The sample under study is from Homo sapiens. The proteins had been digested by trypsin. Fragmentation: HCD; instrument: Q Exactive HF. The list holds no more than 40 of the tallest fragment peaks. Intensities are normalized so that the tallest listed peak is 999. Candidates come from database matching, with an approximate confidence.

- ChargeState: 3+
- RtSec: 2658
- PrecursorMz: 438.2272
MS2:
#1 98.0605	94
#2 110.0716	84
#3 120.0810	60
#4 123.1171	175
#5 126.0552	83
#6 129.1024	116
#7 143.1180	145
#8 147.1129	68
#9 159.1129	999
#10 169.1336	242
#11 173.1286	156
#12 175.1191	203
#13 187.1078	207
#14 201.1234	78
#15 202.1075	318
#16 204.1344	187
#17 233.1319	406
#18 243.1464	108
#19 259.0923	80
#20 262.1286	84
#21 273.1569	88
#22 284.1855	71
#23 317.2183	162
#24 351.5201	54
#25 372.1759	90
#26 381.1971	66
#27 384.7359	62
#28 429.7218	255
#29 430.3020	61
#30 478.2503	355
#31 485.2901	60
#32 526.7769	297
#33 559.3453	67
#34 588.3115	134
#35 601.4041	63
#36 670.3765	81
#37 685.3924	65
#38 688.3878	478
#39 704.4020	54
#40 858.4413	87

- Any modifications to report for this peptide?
  Yes. Modification(s): oxidation on M1 and oxidation on M7.

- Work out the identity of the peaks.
  y(1) +R = 175.1191; y(5)++ = 381.1971; y(6) +P = 858.4413; y(6)++ = 429.7218; y(7)++ +P = 478.2503; y(8)++ +P = 526.7769; y(8)+++ = 351.5201; a(2) = 233.1319

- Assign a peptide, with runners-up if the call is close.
  M[Oxidation]LPPPPM[Oxidation]WRR
Match probability: 98%
Lower-ranked matches: n/a